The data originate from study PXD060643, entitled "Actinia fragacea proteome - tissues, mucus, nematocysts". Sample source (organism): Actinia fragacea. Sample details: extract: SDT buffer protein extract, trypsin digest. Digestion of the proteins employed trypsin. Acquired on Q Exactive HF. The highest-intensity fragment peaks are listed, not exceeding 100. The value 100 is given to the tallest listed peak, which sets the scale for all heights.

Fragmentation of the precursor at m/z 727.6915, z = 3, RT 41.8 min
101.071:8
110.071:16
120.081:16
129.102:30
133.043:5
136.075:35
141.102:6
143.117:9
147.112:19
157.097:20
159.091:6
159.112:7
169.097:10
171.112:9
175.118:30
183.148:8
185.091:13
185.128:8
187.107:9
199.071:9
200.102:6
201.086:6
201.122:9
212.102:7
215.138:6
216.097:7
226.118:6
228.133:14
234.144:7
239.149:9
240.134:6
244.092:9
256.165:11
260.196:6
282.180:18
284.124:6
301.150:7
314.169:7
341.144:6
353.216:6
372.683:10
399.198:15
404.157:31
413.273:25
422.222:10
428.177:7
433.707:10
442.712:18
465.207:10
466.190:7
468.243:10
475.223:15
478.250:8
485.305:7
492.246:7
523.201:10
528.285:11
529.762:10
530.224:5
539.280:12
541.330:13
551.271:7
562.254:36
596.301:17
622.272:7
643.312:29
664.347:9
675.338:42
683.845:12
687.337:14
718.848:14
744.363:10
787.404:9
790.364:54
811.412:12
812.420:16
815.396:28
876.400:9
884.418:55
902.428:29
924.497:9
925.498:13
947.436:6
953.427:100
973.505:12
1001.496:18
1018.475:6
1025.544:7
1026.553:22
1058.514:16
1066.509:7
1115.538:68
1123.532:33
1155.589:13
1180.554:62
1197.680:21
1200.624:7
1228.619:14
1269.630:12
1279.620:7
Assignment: RGTGGVDTASVGGIYDISNADR, secure
Molecular formula: C89H145N29O35
Intensity explained: 60%
Cleavages seen: 14 of 21
Neutral mass: 2180.053 Da
Explained peaks: 175.12 -> y1, 475.22 -> y4, 562.25 -> y5, 675.34 -> y6, 790.36 -> y7, 953.43 -> y8, 1066.51 -> y9, 1123.53 -> y10, 1180.55 -> y11, 1279.62 -> y12, 528.29 -> b6, 643.31 -> b7, 744.36 -> b8, 372.68 -> b8++, 815.40 -> b9, 902.43 -> b10, 1001.50 -> b11, 1058.51 -> b12, 529.76 -> b12++, 1115.54 -> b13, 1228.62 -> b14, 399.20 -> b9-H2O++, 884.42 -> b10-H2O, 442.71 -> b10-H2O++, 492.25 -> b11-H2O++, 687.34 -> b15-H2O++, 787.40 -> a9, 973.51 -> a11, 1200.62 -> a14, 129.10 -> int GV-CO, 143.12 -> int GI-CO, 157.10 -> int GV, 159.11 -> int SV-CO, 169.10 -> int SV-H2O, 171.11 -> int GI, 187.11 -> int SV, 201.12 -> int IS, 216.10 -> int GTG, 228.13 -> int GGI, 301.15 -> int SVGG, 136.08 -> immonium Y